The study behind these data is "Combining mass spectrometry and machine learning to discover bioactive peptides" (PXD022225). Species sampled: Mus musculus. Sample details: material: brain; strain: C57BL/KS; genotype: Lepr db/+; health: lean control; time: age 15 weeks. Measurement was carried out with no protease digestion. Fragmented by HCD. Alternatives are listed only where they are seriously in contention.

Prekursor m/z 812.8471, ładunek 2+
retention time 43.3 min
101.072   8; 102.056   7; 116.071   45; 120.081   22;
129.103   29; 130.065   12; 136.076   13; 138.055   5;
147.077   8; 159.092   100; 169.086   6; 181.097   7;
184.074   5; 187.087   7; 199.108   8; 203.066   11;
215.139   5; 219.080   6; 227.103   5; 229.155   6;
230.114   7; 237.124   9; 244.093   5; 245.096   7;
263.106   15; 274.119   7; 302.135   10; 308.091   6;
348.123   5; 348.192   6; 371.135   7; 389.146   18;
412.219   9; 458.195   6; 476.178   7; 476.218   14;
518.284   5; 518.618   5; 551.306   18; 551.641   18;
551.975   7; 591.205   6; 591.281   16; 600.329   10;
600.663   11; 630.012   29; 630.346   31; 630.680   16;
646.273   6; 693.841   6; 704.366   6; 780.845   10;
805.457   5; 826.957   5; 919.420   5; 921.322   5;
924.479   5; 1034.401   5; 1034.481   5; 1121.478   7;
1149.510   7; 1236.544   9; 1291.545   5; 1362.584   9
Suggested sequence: SDWSDSDQIKEAM(ox)P
Conf.: very strong
Modifications: oxidation on M13; Formula: C67H101N17O28S; Monoisotopic mass: 1623.6723 Da; Mass error: +4.5 ppm; Matched intensity: 47%; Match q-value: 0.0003; Source protein: Protachykinin-1 (Tac1, P41539); Taxon: Mus musculus; Neutral mass: 1623.680 Da; Stretches of unproven order: S1-D2, S6-Q8, K10-E11
Assigned peaks:
101.072   8 <immonium Q>; 102.056   7 <immonium E>; 116.071   45 <y1>; 120.081   22 <unassigned>;
129.103   29 <unassigned>; 130.065   12 <unassigned>; 136.076   13 <unassigned>; 138.055   5 <unassigned>;
147.077   8 <unassigned>; 159.092   100 <immonium W>; 169.086   6 <unassigned>; 181.097   7 <unassigned>;
184.074   5 <unassigned>; 187.087   7 <unassigned>; 199.108   8 <y2-64>; 203.066   11 <b2>;
215.139   5 <unassigned>; 219.080   6 <unassigned>; 227.103   5 <unassigned>; 229.155   6 <unassigned>;
230.114   7 <unassigned>; 237.124   9 <unassigned>; 244.093   5 <unassigned>; 245.096   7 <y2-18>;
263.106   15 <y2>; 274.119   7 <unassigned>; 302.135   10 <unassigned>; 308.091   6 <unassigned>;
348.123   5 <internal-EAM(ox)>; 348.192   6 <unassigned>; 371.135   7 <b3-18>; 389.146   18 <b3>;
412.219   9 <unassigned>; 458.195   6 <unassigned>; 476.178   7 <b4>; 476.218   14 <internal-KEAM(ox)>;
518.284   5 <unassigned>; 518.618   5 <unassigned>; 551.306   18 <unassigned>; 551.641   18 <unassigned>;
551.975   7 <unassigned>; 591.205   6 <b5>; 591.281   16 <y5>; 600.329   10 <unassigned>;
600.663   11 <unassigned>; 630.012   29 <unassigned>; 630.346   31 <unassigned>; 630.680   16 <unassigned>;
646.273   6 <b11(2+)>; 693.841   6 <unassigned>; 704.366   6 <y6>; 780.845   10 <prec-64(2+)>;
805.457   5 <unassigned>; 826.957   5 <unassigned>; 919.420   5 <unassigned>; 921.322   5 <b8>;
924.479   5 <unassigned>; 1034.401   5 <b9>; 1034.481   5 <y9>; 1121.478   7 <unassigned>;
1149.510   7 <y10>; 1236.544   9 <y11>; 1291.545   5 <b11>; 1362.584   9 <b12>